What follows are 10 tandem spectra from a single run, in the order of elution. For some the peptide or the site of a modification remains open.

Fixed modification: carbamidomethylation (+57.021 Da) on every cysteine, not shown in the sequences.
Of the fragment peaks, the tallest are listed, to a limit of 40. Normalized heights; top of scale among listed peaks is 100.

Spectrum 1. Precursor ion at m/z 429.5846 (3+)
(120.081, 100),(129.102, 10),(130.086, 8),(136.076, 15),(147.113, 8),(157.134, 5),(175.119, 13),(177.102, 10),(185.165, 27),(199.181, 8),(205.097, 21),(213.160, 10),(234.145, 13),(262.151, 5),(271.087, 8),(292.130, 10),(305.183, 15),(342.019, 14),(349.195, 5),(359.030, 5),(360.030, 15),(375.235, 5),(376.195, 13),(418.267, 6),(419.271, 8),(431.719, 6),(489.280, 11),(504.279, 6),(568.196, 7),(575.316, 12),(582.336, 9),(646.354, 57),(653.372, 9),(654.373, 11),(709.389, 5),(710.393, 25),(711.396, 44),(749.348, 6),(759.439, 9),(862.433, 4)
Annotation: {"175.119": "y1", "199.181": "a2", "431.719": "y7(2+)", "749.348": "y6", "862.433": "y7"}
Top candidate: LIVVLGHDHQR (90%)
PTMs: none; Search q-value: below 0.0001

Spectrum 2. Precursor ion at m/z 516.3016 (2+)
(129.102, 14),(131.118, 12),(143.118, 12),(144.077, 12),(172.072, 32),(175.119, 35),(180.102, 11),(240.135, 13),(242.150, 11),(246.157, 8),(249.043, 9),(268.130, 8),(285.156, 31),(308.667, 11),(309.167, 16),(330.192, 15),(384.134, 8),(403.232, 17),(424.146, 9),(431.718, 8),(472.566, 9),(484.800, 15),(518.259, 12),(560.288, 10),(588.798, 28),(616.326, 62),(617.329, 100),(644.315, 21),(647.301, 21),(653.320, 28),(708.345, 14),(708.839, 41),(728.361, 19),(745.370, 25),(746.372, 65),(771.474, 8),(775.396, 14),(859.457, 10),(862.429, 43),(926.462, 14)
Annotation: {"129.102": "y1-H2O", "771.474": "y7"}
Top candidate: IM(ox)QAQLLAK (60%); or another sequence or form (40%)
Another precursor seems to contribute: IQEGSGLSKEDIDR, charge 3, m/z 516.26; its peaks: y1 175.119, b2 242.150, y3 403.232, y4 518.259, y5 647.301, y6 775.396, y7 862.429

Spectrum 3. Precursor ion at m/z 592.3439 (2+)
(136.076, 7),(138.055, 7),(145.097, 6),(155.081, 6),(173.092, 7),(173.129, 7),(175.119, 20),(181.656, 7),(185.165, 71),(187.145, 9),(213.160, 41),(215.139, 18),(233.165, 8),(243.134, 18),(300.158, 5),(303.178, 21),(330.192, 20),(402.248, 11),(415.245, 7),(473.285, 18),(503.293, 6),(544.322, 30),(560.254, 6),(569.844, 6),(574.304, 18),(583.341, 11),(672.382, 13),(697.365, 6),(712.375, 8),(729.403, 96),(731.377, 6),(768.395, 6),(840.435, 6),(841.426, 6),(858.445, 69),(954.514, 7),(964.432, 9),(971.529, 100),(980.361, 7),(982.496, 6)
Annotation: {"175.119": "y1", "185.165": "a2", "213.160": "b2", "215.139": "LE-CO internal", "243.134": "LE internal", "300.158": "LEG internal", "303.178": "y2", "402.248": "y3", "473.285": "y4", "544.322": "y5", "583.341": "p-H2O(2+)", "672.382": "y6", "712.375": "y7-NH3", "729.403": "y7", "840.435": "y8-H2O", "841.426": "y8-NH3", "858.445": "y8", "971.529": "y9"}
Top candidate: LVLEGQAAVQR (99%)
PTMs: none; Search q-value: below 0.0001

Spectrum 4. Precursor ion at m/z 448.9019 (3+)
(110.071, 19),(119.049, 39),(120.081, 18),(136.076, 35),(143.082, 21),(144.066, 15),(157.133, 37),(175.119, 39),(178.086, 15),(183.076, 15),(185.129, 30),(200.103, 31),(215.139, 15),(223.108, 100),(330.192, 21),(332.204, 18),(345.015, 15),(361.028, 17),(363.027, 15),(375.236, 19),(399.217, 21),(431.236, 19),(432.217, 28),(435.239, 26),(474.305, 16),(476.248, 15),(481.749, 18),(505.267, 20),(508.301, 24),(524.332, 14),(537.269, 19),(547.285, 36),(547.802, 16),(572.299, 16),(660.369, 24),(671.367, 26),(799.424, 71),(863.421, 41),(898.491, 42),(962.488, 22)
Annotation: {"110.071": "H immonium", "136.076": "Y immonium", "223.108": "a2", "399.217": "y8(2+)", "435.239": "PSIH internal", "476.248": "y5", "547.285": "y6", "547.802": "y11(2+)", "660.369": "y7"}
Top candidate: SYPSIHIAGTNGK (90%)
PTMs: none; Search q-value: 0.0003

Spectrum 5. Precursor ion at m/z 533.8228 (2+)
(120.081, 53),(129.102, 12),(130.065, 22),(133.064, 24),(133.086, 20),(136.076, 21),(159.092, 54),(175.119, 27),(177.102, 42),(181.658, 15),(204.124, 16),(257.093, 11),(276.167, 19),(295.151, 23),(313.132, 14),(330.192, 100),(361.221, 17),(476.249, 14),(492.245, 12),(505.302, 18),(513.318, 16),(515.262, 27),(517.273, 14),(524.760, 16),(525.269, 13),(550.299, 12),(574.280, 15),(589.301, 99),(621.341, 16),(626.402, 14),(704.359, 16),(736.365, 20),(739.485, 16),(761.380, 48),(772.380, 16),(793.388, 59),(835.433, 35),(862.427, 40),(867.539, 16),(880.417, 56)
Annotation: {"175.119": "y1", "513.318": "y5", "626.402": "y6", "739.485": "y7", "867.539": "y8"}
Top candidate: AQQLILGAPR (90%)
PTMs: none; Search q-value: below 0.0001
Another precursor seems to contribute: WSGFPSETR, charge 2, m/z 533.75; its peaks: y2 276.167, y4 492.245, y6 736.365, y7 793.388, y8 880.417

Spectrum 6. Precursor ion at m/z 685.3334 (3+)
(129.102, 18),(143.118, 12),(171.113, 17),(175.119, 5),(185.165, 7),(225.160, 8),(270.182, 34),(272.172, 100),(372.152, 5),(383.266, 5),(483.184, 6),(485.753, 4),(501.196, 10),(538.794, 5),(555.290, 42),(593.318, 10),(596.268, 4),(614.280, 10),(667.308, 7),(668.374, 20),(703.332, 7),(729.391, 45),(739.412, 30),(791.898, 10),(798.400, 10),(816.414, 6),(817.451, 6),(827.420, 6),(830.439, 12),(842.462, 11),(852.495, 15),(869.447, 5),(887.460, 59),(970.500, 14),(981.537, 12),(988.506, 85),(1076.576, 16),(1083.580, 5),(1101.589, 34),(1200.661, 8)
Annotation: {"129.102": "a2", "538.794": "y10(2+)", "791.898": "y15(2+)", "827.420": "y16(2+)", "842.462": "y8", "1076.576": "y10"}
Top candidate: GVEDAGGTYQPHPAEAVVEK (60%); or another sequence or form (40%)
Another precursor seems to contribute: AVVITGTPEQLSR, charge 2, m/z 685.89; its peaks: b2 171.113, y1 175.119, b3 270.182, b4 383.266, y6 729.391, y7 830.439, y8 887.460, y9 988.506, y10 1101.589, y11 1200.661

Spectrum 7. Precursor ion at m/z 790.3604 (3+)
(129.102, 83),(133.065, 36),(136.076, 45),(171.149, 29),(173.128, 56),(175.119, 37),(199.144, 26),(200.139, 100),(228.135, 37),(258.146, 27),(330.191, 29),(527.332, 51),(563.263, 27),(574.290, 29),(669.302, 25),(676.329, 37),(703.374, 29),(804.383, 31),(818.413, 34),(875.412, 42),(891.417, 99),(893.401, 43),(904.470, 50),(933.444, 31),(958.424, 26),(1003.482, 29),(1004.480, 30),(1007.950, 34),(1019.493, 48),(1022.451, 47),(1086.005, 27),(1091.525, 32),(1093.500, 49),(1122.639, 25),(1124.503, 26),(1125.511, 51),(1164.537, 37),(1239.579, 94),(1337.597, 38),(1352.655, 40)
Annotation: {"175.119": "y1", "258.146": "LSG internal", "676.329": "y6", "804.383": "y7", "891.417": "y8", "893.401": "b9", "1022.451": "y9", "1093.500": "y10", "1164.537": "y11"}
Top candidate: ADGTSTFVNNPTAAMSQDELSGR (90%)
PTMs: none; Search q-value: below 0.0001
Another precursor seems to contribute: NIIGYDMTVQAAQR, charge 2, m/z 790.40; its peaks: b2 228.135, y8 904.470, y9 1019.493, y11 1239.579, y12 1352.655

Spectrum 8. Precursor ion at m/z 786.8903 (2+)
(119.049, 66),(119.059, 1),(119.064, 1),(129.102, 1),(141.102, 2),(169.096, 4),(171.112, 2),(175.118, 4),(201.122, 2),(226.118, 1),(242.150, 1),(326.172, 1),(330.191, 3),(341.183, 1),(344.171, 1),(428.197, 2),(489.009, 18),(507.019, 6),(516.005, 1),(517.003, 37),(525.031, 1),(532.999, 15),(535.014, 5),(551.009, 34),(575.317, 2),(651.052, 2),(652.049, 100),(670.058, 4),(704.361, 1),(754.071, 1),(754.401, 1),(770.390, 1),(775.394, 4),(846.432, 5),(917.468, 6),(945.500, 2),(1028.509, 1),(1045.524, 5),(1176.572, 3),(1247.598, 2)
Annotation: {"175.118": "y1", "201.122": "a2", "326.172": "b3", "575.317": "y5", "704.361": "y6", "775.394": "y7", "846.432": "y8", "917.468": "y9", "1028.509": "y10-NH3", "1045.524": "y10", "1176.572": "y11", "1247.598": "y12"}
Top candidate: DLPAMQAAAETAVER (90%)
PTMs: none; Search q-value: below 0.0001

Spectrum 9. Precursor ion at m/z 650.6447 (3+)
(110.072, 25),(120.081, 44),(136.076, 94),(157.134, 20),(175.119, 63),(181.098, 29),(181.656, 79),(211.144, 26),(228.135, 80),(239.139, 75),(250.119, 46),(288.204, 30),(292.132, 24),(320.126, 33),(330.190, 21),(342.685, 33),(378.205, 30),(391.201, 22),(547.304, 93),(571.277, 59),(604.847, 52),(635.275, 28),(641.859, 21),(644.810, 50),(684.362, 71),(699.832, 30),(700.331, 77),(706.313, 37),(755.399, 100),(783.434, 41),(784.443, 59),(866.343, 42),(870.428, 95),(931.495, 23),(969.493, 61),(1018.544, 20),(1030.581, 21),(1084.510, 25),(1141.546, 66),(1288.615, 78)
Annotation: {"110.072": "H immonium", "120.081": "F immonium", "136.076": "Y immonium", "175.119": "y1", "228.135": "IN internal", "239.139": "b2-H2O", "288.204": "y2", "292.132": "YQ internal", "320.126": "FGD internal", "342.685": "y6(2+)", "378.205": "y7(2+)", "391.201": "INY internal", "547.304": "y5", "571.277": "y11(2+)", "644.810": "y12(2+)", "684.362": "y6", "699.832": "y13-H2O(2+)", "700.331": "y13-NH3(2+)", "755.399": "y7", "870.428": "y8", "969.493": "y9", "1141.546": "y11", "1288.615": "y12"}
Top candidate: (ac)-TINYQFGDVDAHGAMIR (99%)
PTMs: acetylation on the N-terminus; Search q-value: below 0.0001

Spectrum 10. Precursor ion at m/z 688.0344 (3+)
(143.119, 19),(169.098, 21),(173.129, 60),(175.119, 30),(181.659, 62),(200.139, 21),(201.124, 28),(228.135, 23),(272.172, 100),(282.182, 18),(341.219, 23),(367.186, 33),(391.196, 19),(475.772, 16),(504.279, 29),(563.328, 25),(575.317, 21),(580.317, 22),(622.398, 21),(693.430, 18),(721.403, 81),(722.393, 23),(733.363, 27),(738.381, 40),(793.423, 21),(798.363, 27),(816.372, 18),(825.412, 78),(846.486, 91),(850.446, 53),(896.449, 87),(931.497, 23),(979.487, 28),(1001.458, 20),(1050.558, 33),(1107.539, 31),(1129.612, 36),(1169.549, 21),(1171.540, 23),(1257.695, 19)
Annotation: {"173.129": "a2", "175.119": "y1", "201.124": "b2", "846.486": "y8", "931.497": "y17(2+)", "1129.612": "y10", "1257.695": "y11"}
Top candidate: TVPPTATHQPWPGVIAAYR (90%)
PTMs: none; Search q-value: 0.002
Another precursor seems to contribute: QVLPALAAEGAM(ox)ASYALSER, charge 3, m/z 688.69; its peaks: b2 228.135, b3 341.219, y3 391.196, y4 504.279, y5 575.317, b6 622.398, b7 693.430, y6 738.381, y7 825.412, y8 896.449, y11 1171.540

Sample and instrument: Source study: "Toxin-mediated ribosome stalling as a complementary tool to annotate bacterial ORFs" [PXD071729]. Sample: Mycobacterium tuberculosis H37Rv. The peptides come from proteins digested with trypsin. Mass spectrometer: Orbitrap Eclipse.